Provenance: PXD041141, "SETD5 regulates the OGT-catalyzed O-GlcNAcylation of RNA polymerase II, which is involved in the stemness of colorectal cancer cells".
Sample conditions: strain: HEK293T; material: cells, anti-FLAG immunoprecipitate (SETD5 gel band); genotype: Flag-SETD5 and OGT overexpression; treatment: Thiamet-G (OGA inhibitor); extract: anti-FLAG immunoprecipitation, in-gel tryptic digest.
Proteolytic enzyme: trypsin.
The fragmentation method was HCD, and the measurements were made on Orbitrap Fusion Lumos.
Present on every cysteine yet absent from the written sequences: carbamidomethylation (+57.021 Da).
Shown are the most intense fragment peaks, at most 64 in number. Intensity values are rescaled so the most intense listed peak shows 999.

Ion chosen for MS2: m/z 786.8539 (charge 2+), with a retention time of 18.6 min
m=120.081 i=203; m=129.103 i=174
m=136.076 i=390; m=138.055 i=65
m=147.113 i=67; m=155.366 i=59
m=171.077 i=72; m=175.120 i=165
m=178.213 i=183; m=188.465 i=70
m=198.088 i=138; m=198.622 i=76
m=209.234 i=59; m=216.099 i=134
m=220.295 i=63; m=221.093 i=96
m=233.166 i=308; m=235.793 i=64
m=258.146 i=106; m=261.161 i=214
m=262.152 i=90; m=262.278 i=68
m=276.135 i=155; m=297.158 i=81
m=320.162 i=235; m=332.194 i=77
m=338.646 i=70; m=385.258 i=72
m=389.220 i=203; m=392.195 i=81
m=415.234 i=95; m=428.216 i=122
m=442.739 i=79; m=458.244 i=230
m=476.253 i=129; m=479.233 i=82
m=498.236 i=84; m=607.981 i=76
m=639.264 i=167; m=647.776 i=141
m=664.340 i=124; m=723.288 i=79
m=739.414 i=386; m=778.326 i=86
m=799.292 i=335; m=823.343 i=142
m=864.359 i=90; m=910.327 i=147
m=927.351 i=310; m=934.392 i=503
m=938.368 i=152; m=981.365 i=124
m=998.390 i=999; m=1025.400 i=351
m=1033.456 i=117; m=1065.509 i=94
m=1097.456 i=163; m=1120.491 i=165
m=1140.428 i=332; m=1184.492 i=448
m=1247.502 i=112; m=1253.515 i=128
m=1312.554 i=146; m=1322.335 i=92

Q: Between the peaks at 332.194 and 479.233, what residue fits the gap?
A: The residue matching the gap of 147.039 is methionine (M) with oxidation, residue mass 147.035.

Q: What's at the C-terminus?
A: K = lysine.

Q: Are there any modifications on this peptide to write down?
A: Yes: oxidation on M10.

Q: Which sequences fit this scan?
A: LFQSVAQCCM[Oxidation]GQK [0.99]

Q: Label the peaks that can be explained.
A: 998.390 y8; 934.392 y8-CH4SO; 1184.492 y10; 799.292 y6; 927.351 y7; 233.166 a2; 458.244 b4-H2O; 261.161 b2; 120.081 imm(F); 389.220 b3; 129.103 y1-H2O; 639.264 y5; 1120.491 y10-CH4SO; 1097.456 y9; 276.135 internal-FQ; 910.327 y7-NH3; 1312.554 y11; 647.776 y11-H2O++; 198.088 internal-QS-H2O; 216.099 internal-QS; 476.253 b4; 981.365 y8-NH3; 1033.456 y9-CH4SO; 258.146 y2-NH3; 415.234 y4-CH4SO; 479.233 y4; 332.194 y3; 147.113 y1

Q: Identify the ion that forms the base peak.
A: The signal at m/z 998.390 is annotated y8: the last 8 residues (AQCCMGQK), charge 1+.

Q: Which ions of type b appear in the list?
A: b2, b3 and b4.